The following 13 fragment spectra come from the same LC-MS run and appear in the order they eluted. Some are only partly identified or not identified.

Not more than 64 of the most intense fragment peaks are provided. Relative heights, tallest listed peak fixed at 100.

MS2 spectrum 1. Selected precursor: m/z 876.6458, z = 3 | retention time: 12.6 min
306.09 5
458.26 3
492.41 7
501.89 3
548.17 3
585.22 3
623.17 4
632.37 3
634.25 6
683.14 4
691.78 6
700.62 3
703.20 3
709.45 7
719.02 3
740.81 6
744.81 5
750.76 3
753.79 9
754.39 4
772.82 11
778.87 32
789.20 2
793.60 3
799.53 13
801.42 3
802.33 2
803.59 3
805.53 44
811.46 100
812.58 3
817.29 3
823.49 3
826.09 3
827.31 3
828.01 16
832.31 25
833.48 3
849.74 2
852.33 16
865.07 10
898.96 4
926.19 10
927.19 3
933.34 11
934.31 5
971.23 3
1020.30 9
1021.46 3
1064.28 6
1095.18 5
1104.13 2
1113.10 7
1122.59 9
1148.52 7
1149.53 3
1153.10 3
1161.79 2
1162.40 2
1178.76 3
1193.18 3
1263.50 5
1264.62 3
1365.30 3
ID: [TMT6plex]-EVGSTETSQDGDAS[Phospho]S[Phospho]S[Phospho]EGEMR [90%]
Ion assignments:
306.09 → y2
1193.18 → y9
1365.30 → y11
683.14 → y11++
740.81 → y12++
898.96 → y15++
458.26 → b2
703.20 → b5
832.31 → b6
933.34 → b7
1148.52 → b9
1263.50 → b10
632.37 → b10++
753.79 → b13++
1161.79 → b19++
1104.13 → y8-H2O
1095.18 → y9-H3PO4
548.17 → y9-H3PO4++
634.25 → y11-H3PO4++
691.78 → y12-H3PO4++
799.53 → y14-H3PO4++
849.74 → y15-H3PO4++
1020.30 → b8 or b17-H3PO4++
833.48 → b6 isotope
934.31 → b7 isotope
1149.53 → b9 isotope
1264.62 → b10 isotope

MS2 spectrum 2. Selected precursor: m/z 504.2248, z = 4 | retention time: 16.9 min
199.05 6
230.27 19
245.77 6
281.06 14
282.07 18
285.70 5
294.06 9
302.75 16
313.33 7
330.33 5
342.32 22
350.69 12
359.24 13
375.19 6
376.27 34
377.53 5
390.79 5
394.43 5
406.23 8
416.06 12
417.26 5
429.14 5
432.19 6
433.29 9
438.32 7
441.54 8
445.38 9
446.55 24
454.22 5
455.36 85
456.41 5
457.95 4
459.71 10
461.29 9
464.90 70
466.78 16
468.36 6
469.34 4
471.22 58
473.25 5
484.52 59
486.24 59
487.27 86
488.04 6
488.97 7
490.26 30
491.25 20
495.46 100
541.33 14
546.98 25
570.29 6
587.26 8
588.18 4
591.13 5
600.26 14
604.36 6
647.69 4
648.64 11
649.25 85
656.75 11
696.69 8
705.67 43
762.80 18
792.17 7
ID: [TMT6plex]-SRS[Phospho]PS[Phospho]S[Phospho]PELNNK[TMT6plex] [55%] / [TMT6plex]-S[Phospho]RS[Phospho]PSS[Phospho]PELNNK[TMT6plex] [30%] / [TMT6plex]-S[Phospho]RSPS[Phospho]S[Phospho]PELNNK[TMT6plex] [10%]
Ion assignments under the best match:
376.27 → y1
490.26 → y2
604.36 → y3
302.75 → y3++
649.25 → b8++
705.67 → b9++
587.26 → y3-NH3
455.36 → b2-H2O
487.27 → b6-H3PO4++
600.26 → b8-H3PO4++
656.75 → b9-H3PO4++
445.38 → a2
359.24 → y1-NH3 or y4++
456.41 → b2-H2O isotope
588.18 → y3-NH3 isotope

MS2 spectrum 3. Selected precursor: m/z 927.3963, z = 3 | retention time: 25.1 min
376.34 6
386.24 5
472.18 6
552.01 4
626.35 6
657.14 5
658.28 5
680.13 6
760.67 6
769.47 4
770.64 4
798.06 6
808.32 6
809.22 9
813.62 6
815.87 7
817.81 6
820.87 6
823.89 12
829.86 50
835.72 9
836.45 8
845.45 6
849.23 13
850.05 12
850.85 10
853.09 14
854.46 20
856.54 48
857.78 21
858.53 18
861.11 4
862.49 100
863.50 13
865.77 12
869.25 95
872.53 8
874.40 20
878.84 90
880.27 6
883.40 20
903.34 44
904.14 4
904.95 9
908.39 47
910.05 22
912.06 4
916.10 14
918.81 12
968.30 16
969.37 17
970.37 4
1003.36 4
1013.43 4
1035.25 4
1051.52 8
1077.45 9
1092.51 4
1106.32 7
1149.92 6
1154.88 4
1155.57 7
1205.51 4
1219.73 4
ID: [TMT6plex]-SS[Phospho]PVNNHHS[Phospho]PGQT[Phospho]PTLGQPEAR [70%] / [TMT6plex]-S[Phospho]SPVNNHHS[Phospho]PGQT[Phospho]PTLGQPEAR [15%]
Ion assignments under the best match:
472.18 → y4
968.30 → y9
908.39 → b6
854.46 → y8-NH3
386.24 → b2-H3PO4
626.35 → b9-H3PO4++
1013.43 → b16-H3PO4++
1106.32 → b18-H3PO4++

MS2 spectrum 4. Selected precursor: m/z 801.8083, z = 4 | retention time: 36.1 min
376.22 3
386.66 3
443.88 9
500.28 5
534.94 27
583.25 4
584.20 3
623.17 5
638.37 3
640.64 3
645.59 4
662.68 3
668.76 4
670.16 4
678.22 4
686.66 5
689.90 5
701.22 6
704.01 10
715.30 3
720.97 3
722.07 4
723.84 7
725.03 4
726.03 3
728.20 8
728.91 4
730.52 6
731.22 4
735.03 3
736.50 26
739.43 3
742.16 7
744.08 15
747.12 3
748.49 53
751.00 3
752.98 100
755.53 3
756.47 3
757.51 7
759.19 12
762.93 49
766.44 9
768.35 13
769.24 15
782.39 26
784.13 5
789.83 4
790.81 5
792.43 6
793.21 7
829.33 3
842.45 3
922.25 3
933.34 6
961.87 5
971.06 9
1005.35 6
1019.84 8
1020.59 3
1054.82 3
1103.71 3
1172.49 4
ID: [TMT6plex]-AHGGYGGGLS[Phospho]PDTS[Phospho]DRDS[Phospho]PETGEEMGR [45%] / [TMT6plex]-AHGGYGGGLS[Phospho]PDT[Phospho]SDRDS[Phospho]PETGEEMGR [35%] / [TMT6plex]-AHGGYGGGLS[Phospho]PDTSDRDS[Phospho]PET[Phospho]GEEMGR [15%]
Ion assignments under the best match:
678.22 → y6
1005.35 → y9
1172.49 → y10
1019.84 → y17++
715.30 → b5
829.33 → b7
443.88 → b8++
766.44 → b19+++
534.94 → b10-H3PO4++
971.06 → y17-H3PO4++ or y16++

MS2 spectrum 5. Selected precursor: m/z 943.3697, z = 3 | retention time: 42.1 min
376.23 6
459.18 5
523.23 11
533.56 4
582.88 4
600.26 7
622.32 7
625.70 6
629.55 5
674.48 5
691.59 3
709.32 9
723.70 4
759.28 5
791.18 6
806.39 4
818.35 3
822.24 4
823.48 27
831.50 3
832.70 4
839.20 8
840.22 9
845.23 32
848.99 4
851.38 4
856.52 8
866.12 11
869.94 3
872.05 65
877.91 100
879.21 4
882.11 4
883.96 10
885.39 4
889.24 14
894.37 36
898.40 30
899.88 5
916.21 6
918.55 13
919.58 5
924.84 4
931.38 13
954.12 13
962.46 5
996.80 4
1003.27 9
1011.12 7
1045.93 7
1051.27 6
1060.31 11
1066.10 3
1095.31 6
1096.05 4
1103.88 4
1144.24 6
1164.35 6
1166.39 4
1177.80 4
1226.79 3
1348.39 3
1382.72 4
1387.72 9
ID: [TMT6plex]-RVDS[Phospho]DS[Phospho]DS[Phospho]DSEDDINSVM[Oxidation]K[TMT6plex] [90%]
Ion assignments:
376.23 → y1
523.23 → y2
622.32 → y3
709.32 → y4
823.48 → y5
1382.72 → y10
832.70 → y12++
600.26 → b3
1164.35 → b7
723.70 → b9++
889.24 → b12++
1003.27 → b14++
1060.31 → b15++
1103.88 → b16++
1226.79 → b18++
806.39 → y5-NH3
918.55 → y6-H2O
924.84 → y14-H3PO4++
533.56 → b7-H3PO4++
1348.39 → b9-H3PO4
840.22 → b12-H3PO4++
954.12 → b14-H3PO4++
1177.80 → b18-H3PO4++
919.58 → y6-H2O isotope

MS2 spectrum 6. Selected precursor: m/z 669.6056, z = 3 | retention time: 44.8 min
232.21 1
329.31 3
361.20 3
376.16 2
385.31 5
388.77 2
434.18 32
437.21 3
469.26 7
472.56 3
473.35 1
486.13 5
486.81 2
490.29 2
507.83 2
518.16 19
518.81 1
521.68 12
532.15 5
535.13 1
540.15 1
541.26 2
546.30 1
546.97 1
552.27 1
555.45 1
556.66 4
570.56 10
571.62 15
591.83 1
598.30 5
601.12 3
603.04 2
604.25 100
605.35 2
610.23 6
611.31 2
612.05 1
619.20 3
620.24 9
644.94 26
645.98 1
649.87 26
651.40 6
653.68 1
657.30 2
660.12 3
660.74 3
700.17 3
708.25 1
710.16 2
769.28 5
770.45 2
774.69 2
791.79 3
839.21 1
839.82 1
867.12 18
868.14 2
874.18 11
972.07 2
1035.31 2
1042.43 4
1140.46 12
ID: [TMT6plex]-VPDS[Phospho]PS[Phospho]PAPS[Phospho]LEEGR [98%]
Ion assignments:
361.20 → y3
490.29 → y4
867.12 → y7
434.18 → y7++
518.16 → y9++
329.31 → b1
1140.46 → b8
619.20 → b9++
769.28 → y7-H3PO4
385.31 → y7-H3PO4++
469.26 → y9-H3PO4++
874.18 → b6-H3PO4
486.13 → b7-H3PO4++
1042.43 → b8-H3PO4
521.68 → b8-H3PO4++
570.56 → b9-H3PO4++ or b8++
868.14 → y7 isotope

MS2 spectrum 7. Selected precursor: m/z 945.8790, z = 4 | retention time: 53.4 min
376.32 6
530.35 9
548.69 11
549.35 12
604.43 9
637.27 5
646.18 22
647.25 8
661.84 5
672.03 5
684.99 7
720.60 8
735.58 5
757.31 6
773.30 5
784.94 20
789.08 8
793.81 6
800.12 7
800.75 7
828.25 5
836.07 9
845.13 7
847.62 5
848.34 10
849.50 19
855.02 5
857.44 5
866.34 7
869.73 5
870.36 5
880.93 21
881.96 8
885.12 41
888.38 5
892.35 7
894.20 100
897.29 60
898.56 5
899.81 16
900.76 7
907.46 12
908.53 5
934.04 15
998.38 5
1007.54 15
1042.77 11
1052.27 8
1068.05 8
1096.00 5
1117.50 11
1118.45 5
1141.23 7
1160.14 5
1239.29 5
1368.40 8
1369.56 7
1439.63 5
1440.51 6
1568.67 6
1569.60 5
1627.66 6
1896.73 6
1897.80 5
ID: [TMT6plex]-LEEGVAS[Phospho]DEEAEEAQPGSGPS[Phospho]PEPEGS[Phospho]PPAHPQ [90%]
Ion assignments:
549.35 → y5
646.18 → y6
870.36 → y8
548.69 → y10++
661.84 → y12++
793.81 → y14++
894.20 → y17++
1042.77 → y20++
757.31 → b5
828.25 → b6
1239.29 → b9
1368.40 → b10
1439.63 → b11
849.50 → b13++
1896.73 → b15
998.38 → y10-H3PO4
773.30 → y15-H3PO4++
845.13 → y17-H3PO4++
934.04 → y18-H2O++
897.29 → b7-H3PO4
836.07 → b14-H3PO4++
899.81 → b15-H3PO4++
784.94 → b12++ or y14-H2O++
885.12 → b14++ or y17-H2O++
647.25 → y6 isotope
1369.56 → b10 isotope
1897.80 → b15 isotope

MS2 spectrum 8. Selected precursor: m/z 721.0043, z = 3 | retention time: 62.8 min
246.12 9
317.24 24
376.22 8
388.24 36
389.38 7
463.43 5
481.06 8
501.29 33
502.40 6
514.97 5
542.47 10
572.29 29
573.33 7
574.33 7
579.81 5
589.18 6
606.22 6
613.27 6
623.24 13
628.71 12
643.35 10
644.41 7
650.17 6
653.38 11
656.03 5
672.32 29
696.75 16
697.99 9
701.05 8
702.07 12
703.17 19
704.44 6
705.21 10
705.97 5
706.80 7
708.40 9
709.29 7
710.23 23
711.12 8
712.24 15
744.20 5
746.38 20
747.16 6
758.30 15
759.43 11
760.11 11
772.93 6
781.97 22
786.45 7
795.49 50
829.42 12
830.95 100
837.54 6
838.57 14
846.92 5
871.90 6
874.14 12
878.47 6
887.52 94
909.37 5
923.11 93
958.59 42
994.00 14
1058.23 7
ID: [TMT6plex]-ALQYGS[Phospho]ESEEDAALAAAR [85%] / [TMT6plex]-ALQYGSES[Phospho]EEDAALAAAR [15%]
Ion assignments under the best match:
246.12 → y2
317.24 → y3
388.24 → y4
501.29 → y5
572.29 → y6
643.35 → y7
758.30 → y8
542.47 → b3
705.21 → b4
760.11 → b11++
795.49 → b12++
830.95 → b13++
923.11 → b15++
958.59 → b16++
994.00 → b17++
653.38 → b10-H3PO4++
746.38 → b12-H3PO4++
786.45 → b12-H2O++
781.97 → b13-H3PO4++
838.57 → b14-H3PO4++
878.47 → b14-H2O++
909.37 → b16-H3PO4++
874.14 → b15-H3PO4++ or y16++
887.52 → y9 or b14++
389.38 → y4 isotope
502.40 → y5 isotope
573.33 → y6 isotope

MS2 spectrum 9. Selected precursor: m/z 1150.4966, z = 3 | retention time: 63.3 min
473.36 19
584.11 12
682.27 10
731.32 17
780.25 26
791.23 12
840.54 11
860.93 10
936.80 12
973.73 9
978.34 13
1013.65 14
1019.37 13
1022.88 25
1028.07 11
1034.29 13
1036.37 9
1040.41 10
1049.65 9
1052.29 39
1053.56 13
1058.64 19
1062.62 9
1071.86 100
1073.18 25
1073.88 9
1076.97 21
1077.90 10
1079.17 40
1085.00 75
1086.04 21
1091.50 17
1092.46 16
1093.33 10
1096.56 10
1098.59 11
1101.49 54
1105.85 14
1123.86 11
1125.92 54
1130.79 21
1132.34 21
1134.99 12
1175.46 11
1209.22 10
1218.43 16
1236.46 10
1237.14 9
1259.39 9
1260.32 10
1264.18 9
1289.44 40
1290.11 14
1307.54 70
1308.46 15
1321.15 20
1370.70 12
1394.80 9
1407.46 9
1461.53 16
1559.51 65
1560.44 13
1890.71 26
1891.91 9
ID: [TMT6plex]-TLS[Phospho]PTPASATAPTSQGIPT[Phospho]S[Phospho]DEES[Phospho]TPK[TMT6plex] [40%] / [TMT6plex]-T[Phospho]LSPTPASATAPTSQGIPTS[Phospho]DEES[Phospho]T[Phospho]PK[TMT6plex] [20%] / [TMT6plex]-T[Phospho]LSPTPASATAPTSQGIPT[Phospho]SDEES[Phospho]T[Phospho]PK[TMT6plex] [15%] / [TMT6plex]-TLSPT[Phospho]PASATAPTSQGIPT[Phospho]S[Phospho]DEES[Phospho]TPK[TMT6plex] [10%]
Ion assignments under the best match:
473.36 → y2
1559.51 → y10
780.25 → y10++
1071.86 → y16++
1237.14 → y20++
1321.15 → y22++
1236.46 → b10
1307.54 → b11
860.93 → b15++
1890.71 → b17
1085.00 → b19++
1461.53 → y10-H3PO4
1058.64 → y17-H3PO4++
1098.59 → y17-H2O++
1289.44 → b11-H2O
840.54 → b16-H3PO4++
1036.37 → b19-H3PO4++ or a8
1308.46 → b11 isotope
1560.44 → y10 isotope

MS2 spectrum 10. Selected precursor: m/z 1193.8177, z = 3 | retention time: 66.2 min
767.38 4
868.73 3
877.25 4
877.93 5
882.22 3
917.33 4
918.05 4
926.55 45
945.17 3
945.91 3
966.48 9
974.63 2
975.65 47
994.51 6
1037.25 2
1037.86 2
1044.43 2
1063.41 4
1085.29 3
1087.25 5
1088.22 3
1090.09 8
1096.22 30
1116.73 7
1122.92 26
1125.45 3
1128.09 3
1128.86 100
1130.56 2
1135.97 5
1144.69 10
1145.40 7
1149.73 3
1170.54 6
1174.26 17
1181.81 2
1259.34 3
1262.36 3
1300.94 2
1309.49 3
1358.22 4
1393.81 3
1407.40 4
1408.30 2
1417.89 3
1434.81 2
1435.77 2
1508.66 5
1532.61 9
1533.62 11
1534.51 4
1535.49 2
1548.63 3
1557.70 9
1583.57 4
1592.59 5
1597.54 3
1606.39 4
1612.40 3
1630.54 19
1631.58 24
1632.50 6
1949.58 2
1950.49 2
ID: [TMT6plex]-S[Phospho]PASDS[Phospho]ETEDALK[TMT6plex]PQIS[Phospho]DSES[Phospho]EEPPR [25%] / [TMT6plex]-S[Phospho]PASDS[Phospho]ETEDALK[TMT6plex]PQISDS[Phospho]ES[Phospho]EEPPR [15%] / [TMT6plex]-SPAS[Phospho]DS[Phospho]ETEDALK[TMT6plex]PQIS[Phospho]DSES[Phospho]EEPPR [10%] / [TMT6plex]-S[Phospho]PASDS[Phospho]ETEDALK[TMT6plex]PQIS[Phospho]DS[Phospho]ESEEPPR [10%]
Ion assignments under the best match:
1125.45 → y9
1533.62 → y12
1630.54 → y13
994.51 → y14++
1259.34 → y19++
1063.41 → b7
1592.59 → b12
975.65 → b13++
1144.69 → b16++
1393.81 → b20++
1358.22 → y21-H3PO4++
926.55 → b13-H3PO4++
966.48 → b13-H2O++
1532.61 → y13-H3PO4 or b22-H2O++
1534.51 → y12 isotope
1631.58 → y13 isotope

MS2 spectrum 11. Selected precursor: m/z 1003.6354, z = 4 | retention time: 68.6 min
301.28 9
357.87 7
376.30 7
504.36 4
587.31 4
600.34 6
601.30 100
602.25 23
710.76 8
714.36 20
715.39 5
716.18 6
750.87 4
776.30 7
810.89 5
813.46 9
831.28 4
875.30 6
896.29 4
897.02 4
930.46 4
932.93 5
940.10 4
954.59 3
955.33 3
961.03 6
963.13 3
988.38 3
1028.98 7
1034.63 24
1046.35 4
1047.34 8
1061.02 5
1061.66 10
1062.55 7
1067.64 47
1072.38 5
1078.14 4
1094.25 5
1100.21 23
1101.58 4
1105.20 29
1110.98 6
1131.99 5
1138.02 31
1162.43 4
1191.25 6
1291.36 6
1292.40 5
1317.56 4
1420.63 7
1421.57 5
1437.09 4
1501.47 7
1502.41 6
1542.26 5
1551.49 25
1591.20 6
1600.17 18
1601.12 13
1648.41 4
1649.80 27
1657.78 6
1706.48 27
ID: [TMT6plex]-EVEEDSEDEEMS[Phospho]EDEEDDS[Phospho]S[Phospho]GEEVVIPQK[TMT6plex] [98%]
Ion assignments:
376.30 → y1
504.36 → y2
601.30 → y3
301.28 → y3++
714.36 → y4
813.46 → y5
896.29 → y13++
961.03 → y14++
587.31 → b3
716.18 → b4
831.28 → b5
1047.34 → b7
1162.43 → b8
1291.36 → b9
1420.63 → b10
1551.49 → b11
1046.35 → b15++
1110.98 → b16++
1600.17 → b24++
1649.80 → b25++
1706.48 → b26++
932.93 → b14-H3PO4++
1061.66 → b16-H3PO4++
1437.09 → b22-H3PO4++
1501.47 → b23-H3PO4++
602.25 → y3 isotope
715.39 → y4 isotope
1292.40 → b9 isotope

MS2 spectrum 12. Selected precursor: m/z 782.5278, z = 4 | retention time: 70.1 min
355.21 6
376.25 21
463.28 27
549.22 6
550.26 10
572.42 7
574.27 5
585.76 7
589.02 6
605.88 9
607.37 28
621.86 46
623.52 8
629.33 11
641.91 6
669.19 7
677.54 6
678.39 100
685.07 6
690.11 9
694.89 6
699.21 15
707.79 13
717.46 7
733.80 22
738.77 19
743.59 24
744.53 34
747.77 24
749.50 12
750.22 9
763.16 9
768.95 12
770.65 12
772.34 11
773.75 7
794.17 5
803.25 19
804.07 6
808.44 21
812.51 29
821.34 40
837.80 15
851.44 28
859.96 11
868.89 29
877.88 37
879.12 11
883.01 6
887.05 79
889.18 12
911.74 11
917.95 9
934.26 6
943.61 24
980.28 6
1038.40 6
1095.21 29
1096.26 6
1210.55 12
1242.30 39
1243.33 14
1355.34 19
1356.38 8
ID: [TMT6plex]-DS[Phospho]GS[Phospho]DEDFLMEDDDDS[Phospho]DYGSSK[TMT6plex] [90%]
Ion assignments:
376.25 → y1
463.28 → y2
550.26 → y3
607.37 → y4
641.91 → y9++
699.21 → y10++
821.34 → y12++
887.05 → y13++
943.61 → y14++
980.28 → b6
1095.21 → b7
1242.30 → b8
621.86 → b8++
1355.34 → b9
678.39 → b9++
808.44 → b11++
1038.40 → b15++
707.79 → y11-H3PO4++
747.77 → y11-H2O++
772.34 → y12-H3PO4++
812.51 → y12-H2O++
837.80 → y13-H3PO4++
877.88 → y13-H2O++
934.26 → y14-H2O++
1096.26 → b7 isotope
1243.33 → b8 isotope
1356.38 → b9 isotope

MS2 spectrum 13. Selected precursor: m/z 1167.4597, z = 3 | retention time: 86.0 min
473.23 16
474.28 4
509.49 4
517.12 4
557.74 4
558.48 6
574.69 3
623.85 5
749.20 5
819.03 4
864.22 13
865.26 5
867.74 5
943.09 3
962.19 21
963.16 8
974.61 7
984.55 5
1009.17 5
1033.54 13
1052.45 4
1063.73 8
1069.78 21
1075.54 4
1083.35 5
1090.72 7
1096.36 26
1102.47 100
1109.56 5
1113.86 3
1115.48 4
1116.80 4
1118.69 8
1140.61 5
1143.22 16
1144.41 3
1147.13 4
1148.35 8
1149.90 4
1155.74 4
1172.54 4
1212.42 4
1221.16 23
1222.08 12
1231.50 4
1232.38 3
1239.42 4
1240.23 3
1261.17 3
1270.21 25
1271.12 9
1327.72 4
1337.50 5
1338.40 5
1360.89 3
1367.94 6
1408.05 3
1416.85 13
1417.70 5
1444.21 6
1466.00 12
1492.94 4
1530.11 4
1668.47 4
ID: [TMT6plex]-DGDS[Phospho]YDPYDFS[Phospho]DTEEEMPQVHT[Phospho]PK[TMT6plex] [95%]
Ion assignments:
473.23 → y2
1115.48 → y7
623.85 → y8++
867.74 → y12++
1270.21 → y18++
1327.72 → y19++
517.12 → b3
962.19 → b6
1337.50 → b9
574.69 → y8-H3PO4++
1033.54 → y15-H3PO4++
1172.54 → y17-H3PO4++
749.20 → b5-H3PO4
864.22 → b6-H3PO4
1239.42 → b9-H3PO4
1668.47 → b12-H3PO4
1466.00 → b22-H3PO4++
1221.16 → y18-H3PO4++ or y17++
474.28 → y2 isotope
865.26 → b6-H3PO4 isotope
963.16 → b6 isotope
1240.23 → b9-H3PO4 isotope
1338.40 → b9 isotope

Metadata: Species of origin: Homo sapiens. Sample details: strain: HEK293T; material: cells; extract: phosphopeptide enrichment (Fe-NTA); fraction: 2. Protease: trypsin. Mass spectrometer: Orbitrap Fusion Lumos. Fragmentation method: CID. Expect fragment mass errors of up to 0.5 m/z.